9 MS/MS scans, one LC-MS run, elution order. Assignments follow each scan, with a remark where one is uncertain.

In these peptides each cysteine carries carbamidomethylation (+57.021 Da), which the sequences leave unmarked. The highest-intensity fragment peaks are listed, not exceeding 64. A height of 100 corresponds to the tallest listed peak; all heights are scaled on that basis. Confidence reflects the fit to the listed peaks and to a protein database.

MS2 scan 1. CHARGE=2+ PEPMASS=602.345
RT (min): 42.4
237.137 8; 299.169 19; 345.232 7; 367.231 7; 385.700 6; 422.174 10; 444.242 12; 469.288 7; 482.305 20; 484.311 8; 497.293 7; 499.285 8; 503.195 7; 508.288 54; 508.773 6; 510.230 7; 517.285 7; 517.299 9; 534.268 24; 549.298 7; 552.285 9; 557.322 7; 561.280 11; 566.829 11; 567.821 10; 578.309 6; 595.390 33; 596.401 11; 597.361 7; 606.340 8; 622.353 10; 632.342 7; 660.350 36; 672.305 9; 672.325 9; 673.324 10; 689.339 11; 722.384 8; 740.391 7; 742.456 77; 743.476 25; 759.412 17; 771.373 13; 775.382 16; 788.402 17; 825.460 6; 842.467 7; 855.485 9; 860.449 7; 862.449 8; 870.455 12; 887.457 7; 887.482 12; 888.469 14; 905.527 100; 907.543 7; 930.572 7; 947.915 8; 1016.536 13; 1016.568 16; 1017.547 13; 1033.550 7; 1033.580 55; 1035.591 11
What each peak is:
- y4+, 482.305
- y5+, 595.390
- y6+, 742.456
- y7+, 905.527
- y8+, 1033.580
- y8++, 517.299
- y9++, 566.829
- b3+, 299.169
- b6+, 722.384
- y8-NH3+, 1016.568
- y8-NH3++, 508.773
- int YFLH, 561.280
Match: AVQYFLHVVK [0.99]

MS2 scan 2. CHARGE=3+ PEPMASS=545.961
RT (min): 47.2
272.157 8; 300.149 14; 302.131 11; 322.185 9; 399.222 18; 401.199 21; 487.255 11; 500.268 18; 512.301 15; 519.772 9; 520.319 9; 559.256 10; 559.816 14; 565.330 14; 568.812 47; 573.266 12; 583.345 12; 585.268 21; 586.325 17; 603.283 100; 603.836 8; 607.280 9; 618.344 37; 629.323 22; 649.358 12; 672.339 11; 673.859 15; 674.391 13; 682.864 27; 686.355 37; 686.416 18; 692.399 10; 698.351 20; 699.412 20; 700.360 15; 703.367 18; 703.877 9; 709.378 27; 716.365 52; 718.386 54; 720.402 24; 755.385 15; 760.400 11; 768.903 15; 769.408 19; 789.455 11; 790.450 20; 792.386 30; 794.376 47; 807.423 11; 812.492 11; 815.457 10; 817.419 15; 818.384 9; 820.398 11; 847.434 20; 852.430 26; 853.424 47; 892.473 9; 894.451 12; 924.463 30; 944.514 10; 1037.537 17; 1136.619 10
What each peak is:
- y7+, 603.283
- y8+, 716.365
- y9+, 853.424
- y10+, 924.463
- y11+, 1037.537
- y12+, 1136.619
- y12++, 568.812
- y13++, 618.344
- y14++, 682.864
- y15++, 718.386
- y16++, 768.903
- b3+, 272.157
- b4+, 401.199
- b5+, 500.268
- y7-H2O+, 585.268
- y8-H2O+, 698.351
- y12-H2O++, 559.816
- y14-H2O++, 673.859
- y15-H2O++, 709.378
- y16-NH3++, 760.400
- b12-H2O++, 565.330
- int TAE, 302.131
- int LAH, 322.185
- int AEVV, 399.222
- y16++ isotope, 769.408
Match: VTAEVVLAHLGGGST[Dehydrated]SR [0.35]; or VTAEVVLAHLGGGS[Dehydrated]TSR [0.25]; or VTAEVVLAHLGGGSTS[Dehydrated]R [0.25]
Positional isomers that this scan does not fully resolve.

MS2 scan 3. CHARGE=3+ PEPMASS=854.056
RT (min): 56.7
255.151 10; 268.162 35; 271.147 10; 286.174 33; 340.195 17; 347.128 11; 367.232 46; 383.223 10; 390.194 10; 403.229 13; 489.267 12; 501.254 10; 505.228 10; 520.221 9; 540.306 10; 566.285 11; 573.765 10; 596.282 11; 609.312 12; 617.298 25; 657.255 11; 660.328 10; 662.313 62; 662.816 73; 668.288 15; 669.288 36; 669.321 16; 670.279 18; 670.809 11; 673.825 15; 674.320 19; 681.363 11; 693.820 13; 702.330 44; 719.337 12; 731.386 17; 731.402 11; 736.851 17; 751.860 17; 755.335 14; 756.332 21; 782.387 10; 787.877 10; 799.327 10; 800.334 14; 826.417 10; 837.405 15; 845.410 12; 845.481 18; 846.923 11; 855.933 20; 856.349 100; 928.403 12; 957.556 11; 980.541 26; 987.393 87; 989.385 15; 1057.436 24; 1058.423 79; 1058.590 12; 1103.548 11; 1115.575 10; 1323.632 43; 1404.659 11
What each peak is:
- y3+, 390.194
- y4+, 505.228
- y5+, 668.288
- y6+, 799.327
- y7+, 856.349
- y8+, 987.393
- y9+, 1058.423
- b9+, 1103.548
- b12++, 673.825
- b13++, 702.330
- b14++, 751.860
- b13-NH3++, 693.820
Match: VTYLVHNFEEGGGVAMGMYN[Deamidated]QDK [0.80]; or VTYLVHNFEEGGGVAMGMYNQ[Deamidated]DK [0.05]
Positional isomers that this scan does not fully resolve.

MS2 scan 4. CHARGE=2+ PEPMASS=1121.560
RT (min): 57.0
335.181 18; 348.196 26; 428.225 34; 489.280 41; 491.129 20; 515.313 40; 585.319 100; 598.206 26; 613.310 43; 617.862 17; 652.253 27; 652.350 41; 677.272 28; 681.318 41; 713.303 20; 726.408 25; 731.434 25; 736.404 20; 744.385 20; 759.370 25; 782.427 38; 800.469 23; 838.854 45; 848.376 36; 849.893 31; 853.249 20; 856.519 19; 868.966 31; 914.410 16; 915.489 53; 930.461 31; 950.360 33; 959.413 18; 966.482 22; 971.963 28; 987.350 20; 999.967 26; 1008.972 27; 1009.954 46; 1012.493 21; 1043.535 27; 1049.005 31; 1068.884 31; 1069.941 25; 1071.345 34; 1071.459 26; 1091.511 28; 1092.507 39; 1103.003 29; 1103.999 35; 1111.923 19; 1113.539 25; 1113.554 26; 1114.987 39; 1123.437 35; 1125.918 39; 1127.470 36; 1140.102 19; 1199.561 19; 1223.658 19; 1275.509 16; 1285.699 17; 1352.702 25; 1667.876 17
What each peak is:
- y7+, 800.469
- y8+, 915.489
- y9+, 1043.535
- y17++, 971.963
- b3+, 428.225
- b5+, 613.310
- b10+, 1199.561
Match: IWQNASEEQLQDAQLAIER [0.65]

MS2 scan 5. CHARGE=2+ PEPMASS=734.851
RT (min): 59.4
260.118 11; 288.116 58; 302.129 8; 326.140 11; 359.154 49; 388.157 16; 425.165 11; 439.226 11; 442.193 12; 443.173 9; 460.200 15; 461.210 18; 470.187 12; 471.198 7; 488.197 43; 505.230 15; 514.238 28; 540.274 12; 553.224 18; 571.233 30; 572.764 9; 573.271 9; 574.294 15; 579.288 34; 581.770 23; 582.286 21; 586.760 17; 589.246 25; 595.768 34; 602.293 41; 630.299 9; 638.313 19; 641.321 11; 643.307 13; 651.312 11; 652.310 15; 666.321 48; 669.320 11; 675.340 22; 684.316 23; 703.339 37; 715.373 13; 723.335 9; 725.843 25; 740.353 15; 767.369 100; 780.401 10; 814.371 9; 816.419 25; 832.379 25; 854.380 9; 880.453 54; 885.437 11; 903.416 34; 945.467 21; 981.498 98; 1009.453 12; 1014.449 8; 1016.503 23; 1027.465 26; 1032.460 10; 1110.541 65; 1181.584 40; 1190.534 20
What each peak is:
- y4+, 579.288
- y5+, 666.321
- y6+, 767.369
- y7+, 880.453
- y8+, 981.498
- y9+, 1110.541
- y10+, 1181.584
- b3+, 288.116
- b4+, 359.154
- b5+, 488.197
- b6+, 589.246
- b10+, 1027.465
- b10++, 514.238
- b11+, 1190.534
- b11++, 595.768
- b12++, 652.310
- y10-H2O++, 582.286
- b5-H2O+, 470.187
- b6-H2O+, 571.233
- b10-H2O+, 1009.453
- b10-H2O++, 505.230
- b11-H2O++, 586.760
- b12-H2O++, 643.307
- a5+, 460.200
- prec-H2O++, 725.843
- int SHY, 388.157
- int ITSH, 439.226
Match: TGEAETITSHYLF [0.99]

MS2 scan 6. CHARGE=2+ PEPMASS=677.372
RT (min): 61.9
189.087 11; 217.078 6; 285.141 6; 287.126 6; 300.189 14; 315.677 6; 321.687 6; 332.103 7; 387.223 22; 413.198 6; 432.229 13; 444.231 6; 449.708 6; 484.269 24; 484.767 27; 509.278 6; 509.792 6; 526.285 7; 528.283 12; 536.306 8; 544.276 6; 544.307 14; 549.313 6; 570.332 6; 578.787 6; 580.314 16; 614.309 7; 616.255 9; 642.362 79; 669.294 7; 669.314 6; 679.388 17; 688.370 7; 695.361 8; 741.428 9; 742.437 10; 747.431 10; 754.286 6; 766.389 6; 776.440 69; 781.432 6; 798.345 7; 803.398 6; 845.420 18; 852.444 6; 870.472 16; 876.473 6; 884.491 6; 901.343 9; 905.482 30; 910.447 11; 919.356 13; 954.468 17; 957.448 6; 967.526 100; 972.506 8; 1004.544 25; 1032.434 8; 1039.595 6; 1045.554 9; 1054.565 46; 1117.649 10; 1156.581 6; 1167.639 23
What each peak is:
- y4+, 432.229
- y6+, 642.362
- y6++, 321.687
- y7+, 741.428
- y8+, 870.472
- y9+, 967.526
- y10+, 1054.565
- y11+, 1167.639
- b3+, 300.189
- b4+, 387.223
- b5+, 484.269
- y5-NH3+, 528.283
- int PEVPL, 536.306
Match: SVLSPEVPLPGMK [0.99]

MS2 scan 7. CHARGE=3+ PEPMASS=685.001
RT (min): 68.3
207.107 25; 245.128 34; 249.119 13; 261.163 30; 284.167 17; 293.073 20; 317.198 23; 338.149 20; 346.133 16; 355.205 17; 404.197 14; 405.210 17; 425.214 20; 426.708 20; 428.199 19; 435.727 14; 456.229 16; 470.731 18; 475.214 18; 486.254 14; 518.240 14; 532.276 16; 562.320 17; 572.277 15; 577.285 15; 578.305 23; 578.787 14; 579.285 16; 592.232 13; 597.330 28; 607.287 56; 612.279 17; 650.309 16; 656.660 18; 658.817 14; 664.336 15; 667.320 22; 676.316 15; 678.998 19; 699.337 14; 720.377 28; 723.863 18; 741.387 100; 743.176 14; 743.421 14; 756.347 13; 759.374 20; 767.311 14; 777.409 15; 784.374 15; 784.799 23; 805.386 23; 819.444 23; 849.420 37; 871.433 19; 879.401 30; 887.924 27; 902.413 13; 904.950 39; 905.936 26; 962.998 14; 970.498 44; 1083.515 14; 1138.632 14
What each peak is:
- y2+, 284.167
- y3+, 355.205
- y5+, 597.330
- y7+, 741.387
- y9+, 970.498
- y12++, 667.320
- y13++, 723.863
- y14++, 805.386
- y16++, 904.950
- b2+, 245.128
- b5+, 607.287
- b6+, 720.377
- b7+, 849.420
- b9+, 1083.515
- y8-NH3++, 426.708
- y12-NH3++, 658.817
- prec-H2O+++, 678.998
- int QYI, 405.210
Match: MLAQYIESFTQGSIEAHK [0.99]

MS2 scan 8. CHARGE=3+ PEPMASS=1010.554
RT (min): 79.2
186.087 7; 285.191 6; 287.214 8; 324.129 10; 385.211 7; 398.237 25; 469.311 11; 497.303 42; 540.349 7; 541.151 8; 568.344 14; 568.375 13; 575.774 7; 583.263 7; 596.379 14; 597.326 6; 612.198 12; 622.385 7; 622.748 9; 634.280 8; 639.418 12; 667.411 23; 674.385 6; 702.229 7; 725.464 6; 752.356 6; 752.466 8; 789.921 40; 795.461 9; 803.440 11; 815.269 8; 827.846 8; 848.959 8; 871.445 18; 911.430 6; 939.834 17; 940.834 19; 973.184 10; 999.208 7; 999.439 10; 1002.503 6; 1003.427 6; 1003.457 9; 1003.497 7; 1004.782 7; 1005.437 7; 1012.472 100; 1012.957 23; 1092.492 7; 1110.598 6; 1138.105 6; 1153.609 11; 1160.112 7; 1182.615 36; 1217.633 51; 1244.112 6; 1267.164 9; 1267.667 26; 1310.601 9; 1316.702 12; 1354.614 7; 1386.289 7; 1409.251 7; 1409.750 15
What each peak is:
- y7+, 803.440
- y10+, 1110.598
- y21++, 1153.609
- y23++, 1217.633
- y24++, 1267.164
- y25++, 1316.702
- y27++, 1409.251
- y27+++, 939.834
- b4+, 398.237
- b5+, 497.303
- b6+, 596.379
- b7+, 667.411
- b9+, 795.461
- b24-NH3++, 1182.615
- a5+, 469.311
- a7+, 639.418
- y24++ isotope, 1267.667
- y27++ isotope, 1409.750
Match: LVGQVVAGAQALQLFESHAGHLGPQLFNK [0.90]

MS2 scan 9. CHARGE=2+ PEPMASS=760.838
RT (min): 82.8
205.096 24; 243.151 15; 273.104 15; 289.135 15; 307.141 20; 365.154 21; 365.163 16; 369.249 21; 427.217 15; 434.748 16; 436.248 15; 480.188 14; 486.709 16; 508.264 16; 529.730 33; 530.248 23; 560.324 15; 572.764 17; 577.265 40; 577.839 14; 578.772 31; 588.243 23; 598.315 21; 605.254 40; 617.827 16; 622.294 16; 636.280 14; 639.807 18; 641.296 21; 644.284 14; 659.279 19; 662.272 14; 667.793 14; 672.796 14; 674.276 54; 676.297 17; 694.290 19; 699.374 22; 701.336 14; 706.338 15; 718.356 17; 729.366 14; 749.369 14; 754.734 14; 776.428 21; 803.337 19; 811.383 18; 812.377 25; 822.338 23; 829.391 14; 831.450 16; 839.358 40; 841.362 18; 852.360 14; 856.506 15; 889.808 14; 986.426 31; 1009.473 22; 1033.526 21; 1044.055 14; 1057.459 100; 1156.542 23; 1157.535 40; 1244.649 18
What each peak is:
- y4+, 365.154
- y8+, 829.391
- b6+, 605.254
- b8+, 839.358
- b9+, 986.426
- b10+, 1057.459
- b11+, 1156.542
- y8-H2O+, 811.383
- b7-H2O+, 674.276
- a6+, 577.265
Match: SGPEYASFFAVMGAS [0.75]

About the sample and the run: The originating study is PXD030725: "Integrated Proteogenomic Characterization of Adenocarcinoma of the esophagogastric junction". Species sampled: Homo sapiens. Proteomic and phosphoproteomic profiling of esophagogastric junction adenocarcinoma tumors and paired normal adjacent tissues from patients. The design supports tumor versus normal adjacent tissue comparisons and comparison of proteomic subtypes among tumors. The sample: material: esophagogastric junction tissue. Protease for the digest: trypsin. Instrument for these spectra: autoflex.